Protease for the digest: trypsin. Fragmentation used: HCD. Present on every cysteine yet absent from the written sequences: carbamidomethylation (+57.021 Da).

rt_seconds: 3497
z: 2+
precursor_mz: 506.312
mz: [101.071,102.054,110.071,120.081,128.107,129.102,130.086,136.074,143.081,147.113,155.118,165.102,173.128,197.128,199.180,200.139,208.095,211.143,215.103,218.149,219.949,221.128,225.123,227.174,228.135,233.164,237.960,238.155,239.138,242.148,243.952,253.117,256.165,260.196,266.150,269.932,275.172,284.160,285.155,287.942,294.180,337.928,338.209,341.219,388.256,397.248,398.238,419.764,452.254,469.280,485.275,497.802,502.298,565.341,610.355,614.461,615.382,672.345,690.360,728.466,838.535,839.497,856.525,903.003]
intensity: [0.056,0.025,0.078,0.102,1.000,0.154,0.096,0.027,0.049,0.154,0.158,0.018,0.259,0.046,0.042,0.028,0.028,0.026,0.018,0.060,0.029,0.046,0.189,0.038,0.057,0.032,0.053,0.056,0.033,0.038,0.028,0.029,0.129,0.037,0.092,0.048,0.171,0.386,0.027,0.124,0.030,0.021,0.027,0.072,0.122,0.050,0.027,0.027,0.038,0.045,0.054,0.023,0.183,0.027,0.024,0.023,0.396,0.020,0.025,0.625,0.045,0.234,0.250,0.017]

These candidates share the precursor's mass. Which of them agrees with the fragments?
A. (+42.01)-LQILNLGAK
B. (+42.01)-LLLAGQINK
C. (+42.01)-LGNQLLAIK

The answer is (+42.01)-LQILNLGAK, option A. Ion matches (b and y): 10 for A, 3 for B and 3 for C.

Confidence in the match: firm, 99%
Peak annotations:
immonium Q	101.071
a1	128.107
y1-H2O	129.102
y1-NH3	130.086
y1	147.113
internal IL-CO	199.180
y2-H2O	200.139
y2	218.149
internal IL	227.174
internal LN	228.135
internal QI	242.148
a2	256.165
b2-H2O	266.150
y3	275.172
b2	284.160
internal NLG	285.155
internal ILN	341.219
y4	388.256
b3	397.248
internal LNLG	398.238
internal QILN	469.280
y5-NH3	485.275
p-NH3^2+	497.802
y5	502.298
y6	615.382
y7	728.466
y8-NH3	839.497
y8	856.525